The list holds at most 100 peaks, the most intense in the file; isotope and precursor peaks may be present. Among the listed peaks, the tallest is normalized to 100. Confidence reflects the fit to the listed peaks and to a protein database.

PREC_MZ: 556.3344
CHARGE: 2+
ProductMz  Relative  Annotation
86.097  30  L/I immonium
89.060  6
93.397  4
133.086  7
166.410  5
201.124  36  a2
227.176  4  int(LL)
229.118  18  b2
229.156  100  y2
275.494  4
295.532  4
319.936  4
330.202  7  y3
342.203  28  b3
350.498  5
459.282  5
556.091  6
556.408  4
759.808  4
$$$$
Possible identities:
1. DLLLLDVTPL (moderate)

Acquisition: The sample analysed here came from Sordaria macrospora. The sample: material: mycelium, biotin affinity-enriched proteins; medium: Biomalt maize medium. The digest was prepared with trypsin. Measurements were performed with Q Exactive HF as the instrument. Fragment m/z values are singly charged equivalents where a charge could be assigned, and as recorded otherwise.